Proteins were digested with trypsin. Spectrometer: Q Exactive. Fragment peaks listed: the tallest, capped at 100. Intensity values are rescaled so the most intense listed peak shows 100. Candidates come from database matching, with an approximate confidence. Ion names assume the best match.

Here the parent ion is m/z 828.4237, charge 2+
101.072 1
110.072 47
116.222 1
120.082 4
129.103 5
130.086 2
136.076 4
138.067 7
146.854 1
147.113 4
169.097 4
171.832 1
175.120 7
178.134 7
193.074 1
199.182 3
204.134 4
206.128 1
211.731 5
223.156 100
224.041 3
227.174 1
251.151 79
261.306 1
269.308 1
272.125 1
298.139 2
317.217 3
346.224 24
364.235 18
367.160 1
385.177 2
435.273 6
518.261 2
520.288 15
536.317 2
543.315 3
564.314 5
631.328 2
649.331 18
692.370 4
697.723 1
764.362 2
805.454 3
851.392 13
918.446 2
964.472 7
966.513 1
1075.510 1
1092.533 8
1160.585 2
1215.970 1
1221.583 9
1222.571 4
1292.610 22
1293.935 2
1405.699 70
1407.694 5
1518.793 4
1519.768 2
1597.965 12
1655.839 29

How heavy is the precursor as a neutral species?
The value is 1654.833 Da, the product of (m/z − 1.00728) and 2.

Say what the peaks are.
imm. Q = 101.072, imm. H = 110.072, imm. F = 120.082, y1 = 175.120, int(II-CO) = 199.182, a2 = 223.156, int(II) = 227.174, b2 = 251.151, b3-H2O = 346.224, b3 = 364.235, b4 = 435.273, y4 = 520.288, a5 = 536.317, b5 = 564.314, y5-H2O = 631.328, y5 = 649.331, b6 = 692.370, y6 = 764.362, b7 = 805.454, y7 = 851.392, y8 = 964.472, y9-NH3 = 1075.510, y9 = 1092.533, y10 = 1221.583, y11 = 1292.610, y12 = 1405.699, y13 = 1518.793, precursor = 1655.839

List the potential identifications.
HIIAEQISDEPTFR - 0.99